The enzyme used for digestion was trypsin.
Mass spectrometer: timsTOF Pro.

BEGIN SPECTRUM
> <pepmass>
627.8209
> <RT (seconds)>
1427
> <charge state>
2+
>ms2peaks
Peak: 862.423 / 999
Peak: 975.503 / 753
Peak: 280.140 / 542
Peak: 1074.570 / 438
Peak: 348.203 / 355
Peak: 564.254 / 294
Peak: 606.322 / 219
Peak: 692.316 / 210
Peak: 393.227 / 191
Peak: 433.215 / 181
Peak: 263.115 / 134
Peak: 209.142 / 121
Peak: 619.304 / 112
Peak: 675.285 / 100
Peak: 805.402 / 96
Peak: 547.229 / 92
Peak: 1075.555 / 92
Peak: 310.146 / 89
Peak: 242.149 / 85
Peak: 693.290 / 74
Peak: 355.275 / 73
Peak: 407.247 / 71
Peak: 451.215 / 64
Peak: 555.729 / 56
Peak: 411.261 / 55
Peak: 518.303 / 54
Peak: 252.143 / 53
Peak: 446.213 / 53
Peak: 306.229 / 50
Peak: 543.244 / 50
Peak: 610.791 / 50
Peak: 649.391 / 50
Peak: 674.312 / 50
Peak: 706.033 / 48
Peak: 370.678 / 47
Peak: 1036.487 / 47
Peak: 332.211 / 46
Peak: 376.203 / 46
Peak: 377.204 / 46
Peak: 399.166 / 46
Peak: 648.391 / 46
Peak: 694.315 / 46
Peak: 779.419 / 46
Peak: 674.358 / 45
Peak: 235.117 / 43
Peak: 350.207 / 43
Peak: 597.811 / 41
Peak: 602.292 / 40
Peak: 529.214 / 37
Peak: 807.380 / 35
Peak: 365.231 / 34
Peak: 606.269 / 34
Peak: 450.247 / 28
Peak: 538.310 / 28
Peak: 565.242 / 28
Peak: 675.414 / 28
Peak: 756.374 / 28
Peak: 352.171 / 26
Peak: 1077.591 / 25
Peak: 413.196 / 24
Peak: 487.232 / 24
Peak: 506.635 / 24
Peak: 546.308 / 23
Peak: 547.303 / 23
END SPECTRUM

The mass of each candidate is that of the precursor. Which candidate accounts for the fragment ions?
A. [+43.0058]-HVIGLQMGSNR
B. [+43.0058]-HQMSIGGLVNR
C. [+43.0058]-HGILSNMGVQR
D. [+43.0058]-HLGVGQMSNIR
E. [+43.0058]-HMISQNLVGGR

[+43.0058]-HVIGLQMGSNR, choice A. How many b and y ions match? 10 for A, 1 for B, 1 for C, 3 for D and 1 for E.

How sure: 85%
Fragment matches:
433.215 y4
564.254 y5
692.316 y6
805.402 y7
862.423 y8
975.503 y9
1074.570 y10
280.140 b2
393.227 b3
450.247 b4
547.229 y5-17
674.312 y6-18
675.285 y6-17
674.358 b6-17
252.143 a2
365.231 a3
619.304 p-17^2
242.149 int. LQ